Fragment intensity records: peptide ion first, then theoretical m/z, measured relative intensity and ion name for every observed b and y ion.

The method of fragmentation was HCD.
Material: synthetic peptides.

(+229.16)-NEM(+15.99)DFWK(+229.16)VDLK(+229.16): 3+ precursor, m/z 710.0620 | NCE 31
    344.213 | 111 b1
    376.276 | 148 y1
    473.256 | 148 b2
    489.360 | 741 y2
    530.860 | 185 y5²⁺
    604.387 | 222 y3
    623.900 | 74 y6²⁺
    697.434 | 1000 y7²⁺
    703.455 | 222 y4
    713.365 | 259 b7²⁺
    735.318 | 333 b4
    754.948 | 111 y8²⁺
    762.900 | 111 b8²⁺
    820.413 | 556 b9²⁺
    828.465 | 74 y9²⁺
    876.955 | 37 b10²⁺
    892.987 | 74 y10²⁺
    1060.713 | 37 y5

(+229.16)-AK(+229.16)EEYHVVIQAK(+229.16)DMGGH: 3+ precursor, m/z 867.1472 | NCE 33
    156.077 | 270 y1
    213.098 | 20 y2
    270.120 | 40 y3
    401.160 | 60 y4
    458.779 | 120 b4²⁺
    516.187 | 30 y5
    540.310 | 170 b5²⁺
    593.316 | 30 y9²⁺
    608.840 | 1000 b6²⁺
    642.850 | 40 y10²⁺
    658.374 | 570 b7²⁺
    692.384 | 50 y11²⁺
    707.908 | 370 b8²⁺
    764.450 | 110 b9²⁺
    828.480 | 70 b10²⁺
    873.445 | 80 y6
    916.550 | 90 b4
    944.482 | 100 y7
    1072.541 | 100 y8
    1079.614 | 110 b5
    1100.141 | 50 b13²⁺
    1185.625 | 170 y9
    1216.673 | 90 b6
    1222.682 | 150 b16²⁺
    1284.693 | 130 y10
    1383.762 | 50 y11

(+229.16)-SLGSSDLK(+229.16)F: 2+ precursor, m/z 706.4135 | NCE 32
    317.202 | 440 b1
    430.286 | 300 b2
    487.308 | 140 b3
    523.344 | 220 y2
    574.340 | 110 b4
    623.874 | 900 b8²⁺
    636.428 | 930 y3
    661.372 | 70 b5
    751.455 | 90 y4
    776.399 | 1000 b6
    838.487 | 110 y5
    889.483 | 150 b7
    925.519 | 120 y6
    982.541 | 350 y7
    1095.625 | 230 y8

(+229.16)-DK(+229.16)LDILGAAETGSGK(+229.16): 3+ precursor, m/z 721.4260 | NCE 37
    345.197 | 50 b1
    351.731 | 20 b2²⁺
    376.276 | 60 y1
    408.273 | 30 b3²⁺
    433.297 | 120 y2
    465.787 | 1000 b4²⁺
    520.329 | 110 y3
    522.329 | 250 b5²⁺
    577.351 | 260 y4
    578.871 | 230 b6²⁺
    607.381 | 380 b7²⁺
    642.900 | 320 b8²⁺
    678.398 | 420 y5
    742.940 | 140 b10²⁺
    793.464 | 30 b11²⁺
    807.441 | 120 y6
    821.974 | 10 b12²⁺
    878.478 | 100 y7
    909.540 | 20 y14²⁺
    930.566 | 70 b4
    949.515 | 40 y8
    1006.537 | 110 y9
    1043.650 | 30 b5
    1119.621 | 30 y10
    1156.734 | 20 b6
    1213.756 | 20 b7
    1232.705 | 40 y11
    1284.793 | 20 b8

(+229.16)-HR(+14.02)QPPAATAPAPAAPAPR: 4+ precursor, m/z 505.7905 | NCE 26
    220.634 | 100 y4²⁺
    256.153 | 30 y5²⁺
    272.172 | 20 y2
    340.198 | 500 y7²⁺
    343.209 | 20 y3
    391.895 | 30 b9³⁺
    424.243 | 70 y9²⁺
    440.262 | 480 y4
    447.924 | 20 b11³⁺
    480.275 | 40 b12³⁺
    501.296 | 40 b7²⁺
    511.299 | 140 y5
    551.820 | 120 b8²⁺
    582.336 | 130 y6
    587.338 | 710 b9²⁺
    635.865 | 70 b10²⁺
    671.383 | 1000 b11²⁺
    679.389 | 300 y7
    750.426 | 20 y8
    755.428 | 80 b13²⁺
    790.947 | 50 b14²⁺
    847.478 | 10 y9

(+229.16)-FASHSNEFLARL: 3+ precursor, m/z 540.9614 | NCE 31
    132.102 | 20 y1
    288.203 | 50 y2
    336.687 | 1000 b4²⁺
    359.240 | 320 y3
    377.239 | 50 b1
    380.203 | 850 b5²⁺
    437.224 | 430 b6²⁺
    448.276 | 230 b2
    472.324 | 510 y4
    475.259 | 30 y8²⁺
    501.746 | 1000 b7²⁺
    543.788 | 100 y9²⁺
    575.280 | 280 b8²⁺
    619.393 | 810 y5
    622.823 | 30 y11²⁺
    631.822 | 70 b9²⁺
    672.367 | 290 b4
    748.435 | 500 y6
    759.399 | 50 b5
    862.478 | 650 y7
    873.442 | 30 b6
    949.510 | 740 y8

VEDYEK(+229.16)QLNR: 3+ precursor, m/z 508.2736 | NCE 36
    175.119 | 200 y1
    229.118 | 170 b2
    289.162 | 50 y2
    344.145 | 80 b3
    402.246 | 60 y3
    444.285 | 220 y5²⁺
    508.806 | 210 y6²⁺
    530.305 | 80 y4
    590.338 | 590 y7²⁺
    647.851 | 1000 y8²⁺
    712.373 | 680 y9²⁺
    1121.568 | 30 b7

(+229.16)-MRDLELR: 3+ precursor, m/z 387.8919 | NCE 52
    175.119 | 1000 y1
    259.160 | 160 b2²⁺
    288.203 | 510 y2
    316.673 | 360 b3²⁺
    361.211 | 190 b1
    417.246 | 80 y3
    530.330 | 60 y4
    645.357 | 30 y5

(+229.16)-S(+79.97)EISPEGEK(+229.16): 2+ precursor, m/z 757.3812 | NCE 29
    376.276 | 410 y1
    394.721 | 30 y5²⁺
    397.169 | 390 b1
    505.318 | 60 y2
    526.211 | 160 b2
    562.340 | 460 y3
    639.295 | 430 b3
    691.382 | 60 y4
    726.327 | 160 b4
    788.435 | 1000 y5
    823.380 | 10 b5
    875.467 | 510 y6
    952.423 | 90 b6
    988.551 | 170 y7
    1117.594 | 160 y8
    1138.487 | 60 b8

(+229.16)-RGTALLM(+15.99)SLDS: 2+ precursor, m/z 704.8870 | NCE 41
    106.050 | 50 y1
    221.077 | 240 y2
    334.161 | 20 y3
    364.734 | 540 b5²⁺
    386.271 | 140 b1
    421.276 | 1000 b6²⁺
    443.293 | 20 b2
    494.794 | 620 b7²⁺
    538.310 | 170 b8²⁺
    544.340 | 30 b3
    615.378 | 210 b4
    652.366 | 60 b10²⁺
    728.462 | 510 b5
    841.546 | 360 b6
    988.581 | 20 b7
    1075.613 | 20 b8

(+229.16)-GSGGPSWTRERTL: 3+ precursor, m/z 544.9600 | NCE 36
    488.267 | 1000 b4
    622.815 | 100 b10²⁺
    672.351 | 400 b6

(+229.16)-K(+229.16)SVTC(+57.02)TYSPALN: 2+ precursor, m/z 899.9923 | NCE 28
    133.061 | 20 y1
    246.145 | 90 y2
    317.182 | 10 y3
    414.235 | 390 y4
    501.267 | 100 y5
    568.331 | 80 b6²⁺
    587.428 | 40 b1
    649.863 | 220 b7²⁺
    693.379 | 700 b8²⁺
    741.905 | 30 b9²⁺
    773.529 | 30 b3
    777.424 | 1000 b10²⁺
    833.966 | 640 b11²⁺
    874.576 | 20 b4
    1034.607 | 20 b5
    1135.655 | 40 b6
    1298.718 | 110 b7
    1385.750 | 230 b8
    1553.840 | 10 b10

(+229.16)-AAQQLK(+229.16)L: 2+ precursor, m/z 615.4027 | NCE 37
    301.207 | 1000 b1
    372.244 | 630 b2
    489.360 | 610 y2
    500.303 | 450 b3
    549.855 | 600 b6²⁺
    602.444 | 430 y3
    628.362 | 780 b4
    730.502 | 260 y4
    741.446 | 470 b5
    858.561 | 200 y5
    929.598 | 480 y6

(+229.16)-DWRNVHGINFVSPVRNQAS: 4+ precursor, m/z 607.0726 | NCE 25
    106.050 | 60 y1
    177.087 | 30 y2
    345.197 | 140 b1
    386.209 | 280 y7²⁺
    403.223 | 20 b8³⁺
    429.725 | 150 y8²⁺
    441.237 | 400 b9³⁺
    490.260 | 690 b10³⁺
    519.278 | 40 b6²⁺
    523.283 | 110 b11³⁺
    547.788 | 40 b7²⁺
    552.293 | 330 b12³⁺
    575.290 | 40 y5
    584.644 | 30 b13³⁺
    604.330 | 150 b8²⁺
    661.352 | 590 b9²⁺
    666.357 | 40 y12²⁺
    669.701 | 10 b15³⁺
    674.358 | 50 y6
    707.715 | 20 b16³⁺
    734.886 | 1000 b10²⁺
    750.401 | 160 b17³⁺
    771.411 | 570 y7
    774.080 | 110 b18³⁺
    784.420 | 280 b11²⁺
    827.936 | 130 b12²⁺
    858.443 | 700 y8
    957.511 | 50 y9